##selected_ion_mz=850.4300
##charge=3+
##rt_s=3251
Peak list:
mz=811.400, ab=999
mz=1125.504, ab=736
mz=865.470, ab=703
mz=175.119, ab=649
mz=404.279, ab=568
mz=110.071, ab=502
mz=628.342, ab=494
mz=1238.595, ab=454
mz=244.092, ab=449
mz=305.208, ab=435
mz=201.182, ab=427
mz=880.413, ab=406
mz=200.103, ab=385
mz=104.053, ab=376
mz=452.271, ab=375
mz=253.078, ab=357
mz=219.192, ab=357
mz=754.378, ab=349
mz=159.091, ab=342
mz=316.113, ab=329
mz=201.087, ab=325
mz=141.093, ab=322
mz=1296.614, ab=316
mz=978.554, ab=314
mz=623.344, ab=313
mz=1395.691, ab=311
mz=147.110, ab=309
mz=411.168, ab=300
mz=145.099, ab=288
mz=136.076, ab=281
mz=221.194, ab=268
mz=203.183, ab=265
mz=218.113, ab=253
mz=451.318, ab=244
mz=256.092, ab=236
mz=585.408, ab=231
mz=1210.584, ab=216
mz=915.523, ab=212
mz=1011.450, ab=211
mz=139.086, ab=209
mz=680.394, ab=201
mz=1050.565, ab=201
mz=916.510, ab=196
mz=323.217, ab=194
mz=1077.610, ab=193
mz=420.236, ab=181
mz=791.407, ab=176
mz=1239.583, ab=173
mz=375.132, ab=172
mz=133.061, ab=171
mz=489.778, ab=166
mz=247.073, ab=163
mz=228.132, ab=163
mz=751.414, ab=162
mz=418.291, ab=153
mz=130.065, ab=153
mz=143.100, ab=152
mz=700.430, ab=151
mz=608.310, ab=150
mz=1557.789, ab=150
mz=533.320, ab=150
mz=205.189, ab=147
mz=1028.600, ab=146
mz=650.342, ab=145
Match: (itraq8)-DLFANIVM(ox)SGGTTMYPGIADR 85%; or (itraq8)-DLFANIVMSGGTTM(ox)YPGIADR 15%
Localization is not certain.
Modified residues: an iTRAQ 8-plex tag on the N-terminus and oxidation on M8 | Chemical formula: C104[13C]7H177N28[15N]O35S2 | Intensity explained: 23% | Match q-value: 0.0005 | Measured neutral mass: 2548.268 Da | Stretches of unproven order: M8-S9, G10-M14, P16-D20
Assigned peaks (best match):
  175.119 y1 +R
  628.342 y6
  791.407 y7 +Y
  1238.595 y12
  420.236 b1 +(itraq8)-D
  533.320 b2 +L
  680.394 b3 +F
  751.414 b4 +A
  865.470 b5 +N
  978.554 b6 +I
  1077.610 b7 +V
  104.053 imm(M)
  136.076 imm(Y)

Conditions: The biological material was derived from Penaeus vannamei. The sample: material: hepatopancreas; treatment: white spot syndrome virus infection; time: 12 h post infection. Digestion enzyme: trypsin. The experiment used Q Exactive HF as its mass spectrometer.